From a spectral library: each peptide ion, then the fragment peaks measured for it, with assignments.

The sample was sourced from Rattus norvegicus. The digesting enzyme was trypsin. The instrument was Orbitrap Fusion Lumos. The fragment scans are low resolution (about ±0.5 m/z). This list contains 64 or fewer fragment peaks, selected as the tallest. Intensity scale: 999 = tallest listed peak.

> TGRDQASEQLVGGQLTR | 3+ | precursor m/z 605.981
-----
[276.23, 105] y(2)
[408.32, 81]
[484.51, 75]
[487.50, 168] b(9)++
[490.35, 73]
[492.40, 93]
[513.95, 169]
[520.29, 77]
[526.43, 77]
[529.70, 144]
[534.75, 119]
[535.48, 136]
[544.01, 736] b(10)++
[544.91, 93]
[546.34, 99]
[547.31, 89]
[556.29, 77] y(5)-H2O
[557.17, 101]
[563.38, 72]
[570.40, 78]
[573.47, 85]
[574.42, 261] y(5)
[575.54, 198]
[576.47, 112]
[579.24, 107]
[580.10, 127]
[582.09, 193]
[584.63, 249]
[585.51, 101]
[587.41, 364]
[588.34, 271]
[589.25, 96]
[593.54, 999] b(11)++
[594.58, 217]
[596.65, 664]
[597.55, 353]
[598.38, 102]
[613.05, 108] b(12)-H2O++
[622.06, 165] b(12)++
[631.44, 830] y(6)
[632.45, 237] y(6) M+1
[633.49, 72]
[686.06, 76]
[699.04, 92]
[716.69, 234]
[730.52, 413] y(7)
[731.50, 146] y(7) M+1
[732.61, 78]
[735.89, 101]
[742.05, 928]
[757.31, 109]
[759.75, 91]
[769.35, 93]
[771.16, 255] b(15)++
[772.01, 89]
[802.36, 91]
[821.61, 124] b(16)++
[843.51, 72] y(8)
[949.52, 102]
[959.52, 148]
[960.45, 72]
[1006.62, 71]
[1053.59, 77]
[1063.67, 80]
-----
Reliability: firm